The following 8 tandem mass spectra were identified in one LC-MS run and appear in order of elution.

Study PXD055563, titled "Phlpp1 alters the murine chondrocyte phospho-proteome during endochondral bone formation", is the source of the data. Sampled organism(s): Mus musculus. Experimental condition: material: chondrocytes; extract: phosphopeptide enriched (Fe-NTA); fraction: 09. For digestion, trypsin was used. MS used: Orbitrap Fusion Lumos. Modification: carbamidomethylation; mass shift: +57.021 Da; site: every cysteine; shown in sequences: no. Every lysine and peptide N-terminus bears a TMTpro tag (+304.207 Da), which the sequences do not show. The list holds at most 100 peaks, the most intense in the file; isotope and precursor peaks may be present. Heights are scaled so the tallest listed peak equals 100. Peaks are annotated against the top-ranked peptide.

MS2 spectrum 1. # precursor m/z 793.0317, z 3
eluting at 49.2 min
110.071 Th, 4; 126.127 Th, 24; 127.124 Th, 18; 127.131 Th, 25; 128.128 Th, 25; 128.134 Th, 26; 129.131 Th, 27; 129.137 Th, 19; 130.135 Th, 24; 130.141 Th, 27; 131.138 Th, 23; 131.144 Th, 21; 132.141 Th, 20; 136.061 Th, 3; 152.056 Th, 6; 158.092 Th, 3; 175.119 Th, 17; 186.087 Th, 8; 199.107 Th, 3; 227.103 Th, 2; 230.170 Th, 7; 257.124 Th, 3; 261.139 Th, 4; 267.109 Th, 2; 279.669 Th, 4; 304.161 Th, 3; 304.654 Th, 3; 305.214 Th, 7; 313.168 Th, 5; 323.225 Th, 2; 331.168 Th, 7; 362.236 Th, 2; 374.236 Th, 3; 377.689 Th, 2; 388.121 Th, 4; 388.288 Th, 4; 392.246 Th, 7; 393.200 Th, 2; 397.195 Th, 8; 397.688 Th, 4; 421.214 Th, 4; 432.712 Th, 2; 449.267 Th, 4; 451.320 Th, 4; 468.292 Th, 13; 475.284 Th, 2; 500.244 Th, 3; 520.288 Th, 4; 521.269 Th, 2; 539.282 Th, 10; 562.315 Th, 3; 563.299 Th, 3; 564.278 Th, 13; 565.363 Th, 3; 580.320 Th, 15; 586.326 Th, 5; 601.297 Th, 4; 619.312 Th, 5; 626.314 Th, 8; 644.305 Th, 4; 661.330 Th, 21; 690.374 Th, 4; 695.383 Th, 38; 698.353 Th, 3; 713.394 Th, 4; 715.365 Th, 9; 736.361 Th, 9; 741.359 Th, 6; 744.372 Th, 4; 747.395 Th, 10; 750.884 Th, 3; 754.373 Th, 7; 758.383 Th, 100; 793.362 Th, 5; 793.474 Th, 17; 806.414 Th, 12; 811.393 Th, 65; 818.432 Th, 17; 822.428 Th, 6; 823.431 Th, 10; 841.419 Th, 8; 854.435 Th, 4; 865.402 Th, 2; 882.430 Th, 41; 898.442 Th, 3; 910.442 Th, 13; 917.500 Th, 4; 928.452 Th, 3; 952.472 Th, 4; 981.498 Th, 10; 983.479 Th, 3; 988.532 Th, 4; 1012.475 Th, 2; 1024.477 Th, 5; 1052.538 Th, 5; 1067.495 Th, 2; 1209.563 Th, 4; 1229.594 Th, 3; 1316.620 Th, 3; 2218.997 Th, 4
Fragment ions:
175.119 y(1)
304.161 y(2)
564.278 y(4)
661.330 y(5)
331.168 y(5)^2+
758.383 y(6)
392.246 b(1)
539.282 b(2)
626.314 b(3)
754.373 b(4)
811.393 b(5)
882.430 b(6)
981.498 b(7)
1052.538 b(8)
158.092 y(1)-NH3
644.305 y(5)-NH3
741.359 y(6)-NH3
841.419 y(7)-H3PO4
421.214 y(7)-H3PO4^2+
928.452 y(8)-H3PO4
475.284 b(2)-CH4SO
521.269 b(2)-H2O
562.315 b(3)-CH4SO
690.374 b(4)-CH4SO
736.361 b(4)-H2O
747.395 b(5)-CH4SO
818.432 b(6)-CH4SO
865.402 b(6)-NH3
917.500 b(7)-CH4SO
988.532 b(8)-CH4SO
854.435 a(6)
186.087 int. QG
257.124 int. QGA
305.214 whole tag
126.127 reporter ion
127.124 reporter ion
127.131 reporter ion
128.128 reporter ion
128.134 reporter ion
129.131 reporter ion
129.137 reporter ion
130.135 reporter ion
130.141 reporter ion
131.138 reporter ion
131.144 reporter ion
132.141 reporter ion
Shortlist:
  SM(+15.99)SQGAVANANST(+79.97)PPPYER, probability 0.95

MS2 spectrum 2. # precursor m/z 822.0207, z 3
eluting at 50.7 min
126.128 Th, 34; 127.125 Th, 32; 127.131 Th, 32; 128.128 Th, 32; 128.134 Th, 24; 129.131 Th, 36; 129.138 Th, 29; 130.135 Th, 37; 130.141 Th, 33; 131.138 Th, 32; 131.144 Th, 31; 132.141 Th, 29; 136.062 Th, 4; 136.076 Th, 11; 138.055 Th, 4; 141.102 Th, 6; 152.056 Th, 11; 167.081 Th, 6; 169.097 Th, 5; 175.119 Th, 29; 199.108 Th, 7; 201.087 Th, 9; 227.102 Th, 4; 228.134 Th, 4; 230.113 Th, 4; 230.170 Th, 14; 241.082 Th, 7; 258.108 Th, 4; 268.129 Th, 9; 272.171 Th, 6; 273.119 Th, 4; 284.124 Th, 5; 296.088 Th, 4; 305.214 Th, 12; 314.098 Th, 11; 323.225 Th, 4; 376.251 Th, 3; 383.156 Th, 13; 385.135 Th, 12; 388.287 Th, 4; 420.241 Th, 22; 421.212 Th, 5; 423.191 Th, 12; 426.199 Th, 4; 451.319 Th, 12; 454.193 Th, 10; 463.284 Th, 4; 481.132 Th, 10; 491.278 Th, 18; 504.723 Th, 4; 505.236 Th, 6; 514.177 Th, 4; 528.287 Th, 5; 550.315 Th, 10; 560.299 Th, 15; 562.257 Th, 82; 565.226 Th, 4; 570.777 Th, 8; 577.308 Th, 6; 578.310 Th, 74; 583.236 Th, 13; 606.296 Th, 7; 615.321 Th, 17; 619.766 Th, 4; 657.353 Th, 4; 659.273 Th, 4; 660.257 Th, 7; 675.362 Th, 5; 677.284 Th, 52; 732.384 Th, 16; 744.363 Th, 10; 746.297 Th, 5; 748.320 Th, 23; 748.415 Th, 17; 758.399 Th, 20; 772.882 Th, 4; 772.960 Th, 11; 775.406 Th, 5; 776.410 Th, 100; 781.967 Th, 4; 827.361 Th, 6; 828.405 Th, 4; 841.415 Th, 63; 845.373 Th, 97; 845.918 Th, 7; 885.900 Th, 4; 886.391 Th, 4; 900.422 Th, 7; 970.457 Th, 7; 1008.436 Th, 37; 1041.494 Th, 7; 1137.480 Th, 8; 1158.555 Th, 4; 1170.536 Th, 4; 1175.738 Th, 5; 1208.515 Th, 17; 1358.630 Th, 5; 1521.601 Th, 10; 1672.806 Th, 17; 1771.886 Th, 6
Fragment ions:
175.119 y(1)
505.236 y(5)
562.257 y(6)
677.284 y(7)
748.320 y(8)
845.373 y(9)
423.191 y(9)^2+
1008.436 y(10)
504.723 y(10)^2+
1137.480 y(11)
1208.515 y(12)
420.241 b(1)
491.278 b(2)
578.310 b(3)
675.362 b(4)
776.410 b(5)
273.119 y(2)-NH3
659.273 y(7)-H2O
660.257 y(7)-NH3
827.361 y(9)-H2O
560.299 b(3)-H2O
657.353 b(4)-H2O
758.399 b(5)-H2O
1158.555 b(9)-H3PO4
1358.630 b(11)-H3PO4
463.284 a(2)
550.315 a(3)
748.415 a(5)
141.102 int. PA-CO
169.097 int. PA
199.108 int. PT
201.087 int. AE
284.124 int. PAN(+0.98)
481.132 int. PS(+79.97)TD
136.076 immonium Y
305.214 whole tag
126.128 reporter ion
127.125 reporter ion
127.131 reporter ion
128.128 reporter ion
128.134 reporter ion
129.131 reporter ion
129.138 reporter ion
130.135 reporter ion
130.141 reporter ion
131.138 reporter ion
131.144 reporter ion
132.141 reporter ion
Shortlist:
  DASPTPS(+79.97)TDAEYPAN(+0.98)GSGADR, probability 0.90

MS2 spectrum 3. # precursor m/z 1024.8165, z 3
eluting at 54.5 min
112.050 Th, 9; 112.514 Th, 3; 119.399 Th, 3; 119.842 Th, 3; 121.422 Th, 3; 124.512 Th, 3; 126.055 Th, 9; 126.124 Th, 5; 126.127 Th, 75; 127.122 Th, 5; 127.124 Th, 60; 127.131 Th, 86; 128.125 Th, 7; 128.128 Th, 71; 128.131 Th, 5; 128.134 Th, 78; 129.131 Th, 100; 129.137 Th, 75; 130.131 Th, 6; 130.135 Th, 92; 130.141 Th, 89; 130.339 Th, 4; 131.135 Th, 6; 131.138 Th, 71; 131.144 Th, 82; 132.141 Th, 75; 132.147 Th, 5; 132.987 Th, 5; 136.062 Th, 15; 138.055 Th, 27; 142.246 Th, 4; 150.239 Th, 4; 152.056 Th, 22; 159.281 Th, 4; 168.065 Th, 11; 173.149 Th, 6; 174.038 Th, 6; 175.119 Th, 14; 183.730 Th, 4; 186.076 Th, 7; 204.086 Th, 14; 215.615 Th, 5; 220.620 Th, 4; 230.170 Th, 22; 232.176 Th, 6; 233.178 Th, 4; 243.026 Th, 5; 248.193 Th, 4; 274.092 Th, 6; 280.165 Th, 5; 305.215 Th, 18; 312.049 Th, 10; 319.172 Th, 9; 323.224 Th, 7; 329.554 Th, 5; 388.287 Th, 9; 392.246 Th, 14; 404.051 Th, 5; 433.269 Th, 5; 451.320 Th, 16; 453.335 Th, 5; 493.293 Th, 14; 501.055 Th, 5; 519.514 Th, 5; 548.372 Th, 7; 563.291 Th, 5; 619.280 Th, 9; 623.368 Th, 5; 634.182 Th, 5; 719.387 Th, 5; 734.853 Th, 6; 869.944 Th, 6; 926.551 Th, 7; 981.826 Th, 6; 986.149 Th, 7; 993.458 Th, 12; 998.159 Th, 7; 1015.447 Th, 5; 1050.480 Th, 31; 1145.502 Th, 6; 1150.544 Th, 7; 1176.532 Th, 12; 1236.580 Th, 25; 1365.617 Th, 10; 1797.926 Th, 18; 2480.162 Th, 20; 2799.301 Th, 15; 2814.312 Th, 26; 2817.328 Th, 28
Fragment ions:
175.119 y(1)
319.172 y(3)
619.280 y(6)
993.458 y(10)
1050.480 y(11)
1236.580 y(13)
1365.617 y(14)
1797.926 y(15)
392.246 b(1)
493.293 b(2)
719.387 b(4)
1176.532 b(9)-H3PO4
305.215 whole tag
126.124 reporter ion
126.127 reporter ion
127.122 reporter ion
127.124 reporter ion
127.131 reporter ion
128.125 reporter ion
128.128 reporter ion
128.131 reporter ion
128.134 reporter ion
129.131 reporter ion
129.137 reporter ion
130.131 reporter ion
130.135 reporter ion
130.141 reporter ion
131.135 reporter ion
131.138 reporter ion
131.144 reporter ion
132.141 reporter ion
132.147 reporter ion
Shortlist:
  STPES(+79.97)GESDKESVGSSSLGNEGSR selected as M+1, probability 0.85

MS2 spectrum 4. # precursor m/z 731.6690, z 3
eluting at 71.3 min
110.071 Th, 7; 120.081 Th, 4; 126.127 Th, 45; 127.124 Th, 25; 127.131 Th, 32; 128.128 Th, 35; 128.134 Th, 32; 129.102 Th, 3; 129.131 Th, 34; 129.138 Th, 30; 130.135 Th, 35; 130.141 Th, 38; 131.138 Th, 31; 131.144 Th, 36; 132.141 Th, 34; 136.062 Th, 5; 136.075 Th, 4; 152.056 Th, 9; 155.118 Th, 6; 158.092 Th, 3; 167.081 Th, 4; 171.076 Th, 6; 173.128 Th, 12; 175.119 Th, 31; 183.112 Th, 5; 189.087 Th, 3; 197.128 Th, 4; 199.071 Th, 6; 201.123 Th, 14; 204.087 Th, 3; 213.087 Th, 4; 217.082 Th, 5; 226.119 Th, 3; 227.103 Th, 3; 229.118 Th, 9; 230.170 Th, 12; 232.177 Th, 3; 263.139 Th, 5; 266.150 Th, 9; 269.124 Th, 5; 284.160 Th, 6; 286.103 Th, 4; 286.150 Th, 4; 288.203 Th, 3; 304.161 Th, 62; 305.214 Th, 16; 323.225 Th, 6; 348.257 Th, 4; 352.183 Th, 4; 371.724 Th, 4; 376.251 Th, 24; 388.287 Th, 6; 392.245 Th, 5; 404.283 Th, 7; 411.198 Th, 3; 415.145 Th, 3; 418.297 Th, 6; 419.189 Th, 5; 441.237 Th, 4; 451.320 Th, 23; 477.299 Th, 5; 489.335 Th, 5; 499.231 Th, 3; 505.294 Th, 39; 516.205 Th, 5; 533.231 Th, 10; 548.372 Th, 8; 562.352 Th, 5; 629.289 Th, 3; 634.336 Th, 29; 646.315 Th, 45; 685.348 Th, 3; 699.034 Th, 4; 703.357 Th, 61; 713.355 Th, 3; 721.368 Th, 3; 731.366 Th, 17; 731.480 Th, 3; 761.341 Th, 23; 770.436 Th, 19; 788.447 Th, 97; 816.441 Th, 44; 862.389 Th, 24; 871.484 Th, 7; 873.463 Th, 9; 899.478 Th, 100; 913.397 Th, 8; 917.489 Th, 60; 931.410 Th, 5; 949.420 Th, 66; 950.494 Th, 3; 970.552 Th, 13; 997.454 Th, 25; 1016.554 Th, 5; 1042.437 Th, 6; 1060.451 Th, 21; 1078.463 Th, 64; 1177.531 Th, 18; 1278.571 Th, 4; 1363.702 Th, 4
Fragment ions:
175.119 y(1)
304.161 y(2)
419.189 y(3)
533.231 y(4)
646.315 y(5)
761.341 y(6)
862.389 y(7)
949.420 y(8)
1078.463 y(9)
1177.531 y(10)
1278.571 y(11)
376.251 b(1)
505.294 b(2)
634.336 b(3)
158.092 y(1)-NH3
286.150 y(2)-H2O
516.205 y(4)-NH3
629.289 y(5)-NH3
931.410 y(8)-H2O
1060.451 y(9)-H2O
703.357 b(4)-H3PO4
816.441 b(5)-H3PO4
917.489 b(6)-H3PO4
997.454 b(6)-H2O
1016.554 b(7)-H3PO4
348.257 a(1)
477.299 a(2)
171.076 int. ST-H2O
173.128 int. TV-CO
183.112 int. TV-H2O
189.087 int. ST
199.071 int. ES-H2O
201.123 int. TV
217.082 int. ES
229.118 int. VE
305.214 whole tag
126.127 reporter ion
127.124 reporter ion
127.131 reporter ion
128.128 reporter ion
128.134 reporter ion
129.131 reporter ion
129.138 reporter ion
130.135 reporter ion
130.141 reporter ion
131.138 reporter ion
131.144 reporter ion
132.141 reporter ion
Shortlist:
  AEES(+79.97)LTVESTDLNDER selected as M+1, probability 0.99

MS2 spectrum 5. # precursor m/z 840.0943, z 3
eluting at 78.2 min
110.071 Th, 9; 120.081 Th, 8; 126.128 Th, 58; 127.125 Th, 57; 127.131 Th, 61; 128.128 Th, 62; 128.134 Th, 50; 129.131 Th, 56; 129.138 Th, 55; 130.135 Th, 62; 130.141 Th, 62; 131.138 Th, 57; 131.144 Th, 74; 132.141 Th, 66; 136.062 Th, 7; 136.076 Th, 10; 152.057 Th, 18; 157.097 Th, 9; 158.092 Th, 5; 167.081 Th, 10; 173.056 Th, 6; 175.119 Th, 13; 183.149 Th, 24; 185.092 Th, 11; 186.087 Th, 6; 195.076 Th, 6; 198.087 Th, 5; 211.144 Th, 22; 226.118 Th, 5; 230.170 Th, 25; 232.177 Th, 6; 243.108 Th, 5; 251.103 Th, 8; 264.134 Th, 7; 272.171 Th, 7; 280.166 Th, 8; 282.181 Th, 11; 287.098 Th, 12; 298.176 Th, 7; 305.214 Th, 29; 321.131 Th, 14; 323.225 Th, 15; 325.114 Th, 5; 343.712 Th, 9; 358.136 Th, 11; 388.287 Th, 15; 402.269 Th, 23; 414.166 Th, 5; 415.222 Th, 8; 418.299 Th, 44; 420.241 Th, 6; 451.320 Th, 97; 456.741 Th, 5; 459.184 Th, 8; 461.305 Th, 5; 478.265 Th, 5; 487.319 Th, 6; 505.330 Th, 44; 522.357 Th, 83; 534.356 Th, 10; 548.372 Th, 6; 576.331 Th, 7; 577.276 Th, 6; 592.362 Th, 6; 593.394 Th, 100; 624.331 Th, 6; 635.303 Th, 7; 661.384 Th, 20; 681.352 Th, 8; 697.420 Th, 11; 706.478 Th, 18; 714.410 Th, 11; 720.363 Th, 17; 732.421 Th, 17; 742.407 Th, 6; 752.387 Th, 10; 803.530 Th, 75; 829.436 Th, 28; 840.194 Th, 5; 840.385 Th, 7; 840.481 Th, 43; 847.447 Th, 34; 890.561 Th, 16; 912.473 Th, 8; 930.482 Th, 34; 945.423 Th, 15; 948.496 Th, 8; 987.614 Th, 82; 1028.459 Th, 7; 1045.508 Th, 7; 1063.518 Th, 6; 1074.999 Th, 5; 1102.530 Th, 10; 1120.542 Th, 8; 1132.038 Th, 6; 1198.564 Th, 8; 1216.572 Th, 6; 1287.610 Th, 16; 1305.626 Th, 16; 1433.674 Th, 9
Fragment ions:
451.320 y(1)
522.357 y(2)
593.394 y(3)
706.478 y(4)
803.530 y(5)
402.269 y(5)^2+
890.561 y(6)
987.614 y(7)
418.299 b(1)
505.330 b(2)
592.362 b(3)
945.423 b(6)
487.319 b(2)-H2O
661.384 b(4)-H3PO4
732.421 b(5)-H3PO4
847.447 b(6)-H3PO4
948.496 b(7)-H3PO4
1028.459 b(7)-H2O
1063.518 b(8)-H3PO4
1120.542 b(9)-H3PO4
1305.626 b(11)-H3PO4
1433.674 b(12)-H3PO4
157.097 int. PS-CO
158.092 int. NA-CO
167.081 int. PS-H2O
173.056 int. N(+0.98)G
183.149 int. PL-CO
185.092 int. PS
186.087 int. NA
211.144 int. PL
226.118 int. QP
243.108 int. GNA
280.166 int. SPL-H2O
282.181 int. PLA
287.098 int. N(+0.98)GN
298.176 int. SPL
358.136 int. N(+0.98)GNA
305.214 whole tag
126.128 reporter ion
127.125 reporter ion
127.131 reporter ion
128.128 reporter ion
128.134 reporter ion
129.131 reporter ion
129.138 reporter ion
130.135 reporter ion
130.141 reporter ion
131.138 reporter ion
131.144 reporter ion
132.141 reporter ion
Shortlist:
  LSSS(+79.97)ADTN(+0.98)GNAQPSPLAAK, probability 0.90

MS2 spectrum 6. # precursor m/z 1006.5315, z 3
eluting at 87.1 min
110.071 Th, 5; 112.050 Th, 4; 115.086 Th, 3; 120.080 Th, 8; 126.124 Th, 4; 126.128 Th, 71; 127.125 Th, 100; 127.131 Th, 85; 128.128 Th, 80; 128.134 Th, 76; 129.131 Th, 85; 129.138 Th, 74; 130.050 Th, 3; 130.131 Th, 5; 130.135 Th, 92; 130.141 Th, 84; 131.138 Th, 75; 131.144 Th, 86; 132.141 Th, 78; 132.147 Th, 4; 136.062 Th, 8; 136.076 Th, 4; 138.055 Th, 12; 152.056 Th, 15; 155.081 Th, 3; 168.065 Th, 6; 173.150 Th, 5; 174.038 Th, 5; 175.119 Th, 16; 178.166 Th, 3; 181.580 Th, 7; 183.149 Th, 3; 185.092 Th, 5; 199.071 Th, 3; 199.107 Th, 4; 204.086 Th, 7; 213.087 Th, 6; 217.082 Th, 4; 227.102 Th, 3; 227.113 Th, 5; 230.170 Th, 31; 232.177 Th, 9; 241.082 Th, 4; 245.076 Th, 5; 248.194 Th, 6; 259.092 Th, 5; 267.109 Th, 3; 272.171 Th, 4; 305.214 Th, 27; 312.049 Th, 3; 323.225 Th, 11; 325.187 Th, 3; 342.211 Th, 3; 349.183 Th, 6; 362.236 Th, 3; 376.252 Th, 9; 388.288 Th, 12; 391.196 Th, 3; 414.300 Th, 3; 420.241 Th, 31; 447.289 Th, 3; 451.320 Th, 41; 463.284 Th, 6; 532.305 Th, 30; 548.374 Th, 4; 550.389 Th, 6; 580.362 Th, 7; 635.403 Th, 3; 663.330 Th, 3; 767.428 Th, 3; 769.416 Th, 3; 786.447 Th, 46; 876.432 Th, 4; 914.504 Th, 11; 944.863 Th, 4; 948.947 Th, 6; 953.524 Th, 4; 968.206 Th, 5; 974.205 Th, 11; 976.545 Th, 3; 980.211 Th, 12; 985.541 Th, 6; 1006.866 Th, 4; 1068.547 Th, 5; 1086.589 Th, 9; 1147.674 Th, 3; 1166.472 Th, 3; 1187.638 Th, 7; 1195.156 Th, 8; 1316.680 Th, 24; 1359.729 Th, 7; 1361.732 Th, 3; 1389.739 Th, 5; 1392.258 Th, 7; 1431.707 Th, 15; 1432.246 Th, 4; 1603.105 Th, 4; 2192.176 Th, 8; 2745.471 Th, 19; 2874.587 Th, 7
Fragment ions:
175.119 y(1)
349.183 y(3)
786.447 y(7)
914.504 y(8)
985.541 y(9)
1086.589 y(10)
1187.638 y(11)
1316.680 y(12)
1431.707 y(13)
2192.176 y(17)
362.236 b(1)
463.284 b(2)
769.416 y(7)-NH3
532.305 b(3)-H3PO4
2745.471 b(21)-H3PO4
325.187 int. PLN
305.214 whole tag
126.124 reporter ion
126.128 reporter ion
127.125 reporter ion
127.131 reporter ion
128.128 reporter ion
128.134 reporter ion
129.131 reporter ion
129.138 reporter ion
130.131 reporter ion
130.135 reporter ion
130.141 reporter ion
131.138 reporter ion
131.144 reporter ion
132.141 reporter ion
132.147 reporter ion
Shortlist:
  GTS(+79.97)PVTQVKDETTAQPLNLSSR, probability 0.95

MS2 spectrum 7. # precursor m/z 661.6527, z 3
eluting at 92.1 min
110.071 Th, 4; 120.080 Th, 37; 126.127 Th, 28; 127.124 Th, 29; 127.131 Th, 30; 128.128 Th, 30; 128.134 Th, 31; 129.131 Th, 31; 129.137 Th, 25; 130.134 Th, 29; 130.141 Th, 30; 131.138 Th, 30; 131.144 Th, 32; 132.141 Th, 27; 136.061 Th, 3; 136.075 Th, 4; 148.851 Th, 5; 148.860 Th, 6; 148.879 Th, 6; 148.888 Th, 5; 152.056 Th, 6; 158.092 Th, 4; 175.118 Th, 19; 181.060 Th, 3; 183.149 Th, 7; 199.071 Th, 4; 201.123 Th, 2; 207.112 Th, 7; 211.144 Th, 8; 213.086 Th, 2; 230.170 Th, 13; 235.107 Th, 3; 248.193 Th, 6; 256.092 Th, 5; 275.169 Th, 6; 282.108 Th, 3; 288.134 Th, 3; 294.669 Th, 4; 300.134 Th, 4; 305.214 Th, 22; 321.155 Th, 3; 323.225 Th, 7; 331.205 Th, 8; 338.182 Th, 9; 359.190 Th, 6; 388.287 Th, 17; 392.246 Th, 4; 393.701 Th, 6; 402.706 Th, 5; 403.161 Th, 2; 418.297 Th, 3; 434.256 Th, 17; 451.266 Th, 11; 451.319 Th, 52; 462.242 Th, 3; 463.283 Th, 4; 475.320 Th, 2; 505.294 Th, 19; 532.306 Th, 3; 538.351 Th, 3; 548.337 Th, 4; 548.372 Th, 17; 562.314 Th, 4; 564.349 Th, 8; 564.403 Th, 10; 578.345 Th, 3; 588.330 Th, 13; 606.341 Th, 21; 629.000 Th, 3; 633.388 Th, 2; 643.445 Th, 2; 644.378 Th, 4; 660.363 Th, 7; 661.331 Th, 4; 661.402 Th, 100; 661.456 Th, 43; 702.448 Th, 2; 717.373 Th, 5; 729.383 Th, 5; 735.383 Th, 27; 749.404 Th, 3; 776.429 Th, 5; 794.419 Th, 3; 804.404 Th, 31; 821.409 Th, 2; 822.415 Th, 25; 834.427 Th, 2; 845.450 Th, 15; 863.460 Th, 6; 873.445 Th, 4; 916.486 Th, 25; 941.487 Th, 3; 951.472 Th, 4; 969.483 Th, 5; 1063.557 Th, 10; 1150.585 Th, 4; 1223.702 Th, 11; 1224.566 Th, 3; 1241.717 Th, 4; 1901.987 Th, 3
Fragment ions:
175.118 y(1)
338.182 y(2)
451.266 y(3)
564.349 y(4)
331.205 y(5)^2+
776.429 y(6)
434.256 b(1)
505.294 b(2)
606.341 b(3)
735.383 b(4)
822.415 b(5)
969.483 b(6)
158.092 y(1)-NH3
321.155 y(2)-NH3
644.378 y(5)-NH3
845.450 y(7)-H3PO4
916.486 y(8)-H3PO4
1063.557 y(9)-H3PO4
1150.585 y(10)-H3PO4
588.330 b(3)-H2O
717.373 b(4)-H2O
804.404 b(5)-H2O
951.472 b(6)-H2O
1224.566 b(9)-H3PO4
578.345 a(3)
794.419 a(5)
941.487 a(6)
183.149 int. PI-CO
207.112 int. SF-CO
211.144 int. PI
213.086 int. DP
235.107 int. SF
120.080 immonium F
136.075 immonium Y
305.214 whole tag
126.127 reporter ion
127.124 reporter ion
127.131 reporter ion
128.128 reporter ion
128.134 reporter ion
129.131 reporter ion
129.137 reporter ion
130.134 reporter ion
130.141 reporter ion
131.138 reporter ion
131.144 reporter ion
132.141 reporter ion
Shortlist:
  EATESFAS(+79.97)DPILYR, probability 0.99

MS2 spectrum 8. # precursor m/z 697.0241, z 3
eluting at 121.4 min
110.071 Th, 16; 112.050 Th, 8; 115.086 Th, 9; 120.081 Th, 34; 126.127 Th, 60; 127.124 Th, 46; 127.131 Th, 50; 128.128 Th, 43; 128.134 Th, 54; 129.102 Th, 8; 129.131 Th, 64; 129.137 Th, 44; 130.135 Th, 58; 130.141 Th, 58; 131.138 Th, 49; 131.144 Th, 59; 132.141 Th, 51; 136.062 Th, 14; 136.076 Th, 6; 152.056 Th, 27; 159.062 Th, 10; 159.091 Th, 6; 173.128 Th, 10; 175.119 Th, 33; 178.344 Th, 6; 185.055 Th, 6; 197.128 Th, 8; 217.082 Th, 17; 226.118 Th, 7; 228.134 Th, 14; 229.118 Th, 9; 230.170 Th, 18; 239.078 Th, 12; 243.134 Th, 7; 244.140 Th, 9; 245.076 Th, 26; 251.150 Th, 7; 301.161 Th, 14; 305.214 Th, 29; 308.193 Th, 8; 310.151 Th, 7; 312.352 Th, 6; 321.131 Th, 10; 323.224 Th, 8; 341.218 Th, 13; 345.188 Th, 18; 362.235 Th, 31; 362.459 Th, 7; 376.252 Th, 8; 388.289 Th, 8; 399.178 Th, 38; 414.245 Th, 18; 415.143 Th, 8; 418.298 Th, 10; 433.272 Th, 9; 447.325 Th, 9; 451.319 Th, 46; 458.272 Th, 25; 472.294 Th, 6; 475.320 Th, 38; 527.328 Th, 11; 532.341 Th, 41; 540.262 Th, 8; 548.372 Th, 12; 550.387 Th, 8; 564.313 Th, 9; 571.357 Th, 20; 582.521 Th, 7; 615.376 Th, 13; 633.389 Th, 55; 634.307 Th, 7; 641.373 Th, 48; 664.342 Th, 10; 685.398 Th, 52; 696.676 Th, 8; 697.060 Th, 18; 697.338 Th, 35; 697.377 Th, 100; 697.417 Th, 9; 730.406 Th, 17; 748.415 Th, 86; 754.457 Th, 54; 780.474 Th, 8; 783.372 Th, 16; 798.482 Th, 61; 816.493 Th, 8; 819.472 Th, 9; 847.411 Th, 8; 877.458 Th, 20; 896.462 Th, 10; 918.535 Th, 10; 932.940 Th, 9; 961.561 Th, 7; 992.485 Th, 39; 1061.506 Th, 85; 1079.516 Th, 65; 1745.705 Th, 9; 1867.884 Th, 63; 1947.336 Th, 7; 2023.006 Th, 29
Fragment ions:
175.119 y(1)
783.372 y(6)
896.462 y(7)
362.235 b(1)
475.320 b(2)
532.341 b(3)
633.389 b(4)
748.415 b(5)
877.458 b(6)
992.485 b(7)
1079.516 b(8)
244.140 y(2)-H3PO4
345.188 y(3)-H3PO4
458.272 y(4)-H3PO4
571.357 y(5)-H3PO4
685.398 y(6)-H3PO4
798.482 y(7)-H3PO4
615.376 b(4)-H2O
730.406 b(5)-H2O
1061.506 b(8)-H2O
447.325 a(2)
217.082 int. TD
228.134 int. LN
245.076 int. DE
341.218 int. ILN
305.214 whole tag
126.127 reporter ion
127.124 reporter ion
127.131 reporter ion
128.128 reporter ion
128.134 reporter ion
129.131 reporter ion
129.137 reporter ion
130.135 reporter ion
130.141 reporter ion
131.138 reporter ion
131.144 reporter ion
132.141 reporter ion
Shortlist:
  GLGTDEDSILNLLTS(+79.97)R selected as M+1, probability 0.95